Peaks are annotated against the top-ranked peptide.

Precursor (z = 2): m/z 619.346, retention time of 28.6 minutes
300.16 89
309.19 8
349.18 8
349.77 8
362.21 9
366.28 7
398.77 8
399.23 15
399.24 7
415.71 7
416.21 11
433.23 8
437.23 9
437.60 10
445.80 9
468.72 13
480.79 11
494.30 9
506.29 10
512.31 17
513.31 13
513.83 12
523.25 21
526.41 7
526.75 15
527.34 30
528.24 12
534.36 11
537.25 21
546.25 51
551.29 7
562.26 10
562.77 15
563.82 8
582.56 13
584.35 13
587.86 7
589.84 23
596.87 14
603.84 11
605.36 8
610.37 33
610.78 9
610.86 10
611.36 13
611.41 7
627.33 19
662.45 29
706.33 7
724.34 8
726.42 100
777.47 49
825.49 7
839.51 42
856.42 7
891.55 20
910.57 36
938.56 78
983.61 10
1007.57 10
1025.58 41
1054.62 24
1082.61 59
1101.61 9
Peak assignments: 627.33 y6, 611.41 b5, 726.42 b6 +D, 839.51 b7 +I, 938.56 b8 +V, 1025.58 b9 +S, 513.31 b9(2+), 1082.61 b10 +G, 724.34 y7-H2O, 1007.57 b9-H2O, 910.57 a8, 1054.62 a10, 610.37 precursor-H2O(2+), 610.86 precursor-NH3(2+), 611.36 precursor-NH3(2+) iso1
Hits:
1. LLRIDDIVSGH (high)
Mods: none
Molecular formula: C54H92N16O17
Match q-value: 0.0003
Peptide ends: one end was not made by the enzyme

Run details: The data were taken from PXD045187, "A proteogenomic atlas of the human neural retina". The material is from Homo sapiens. The sample: material: neural retina; clinical group: healthy (no visual impairment). Digestion: chymotrypsin. Analysis was carried out on timsTOF Pro 2.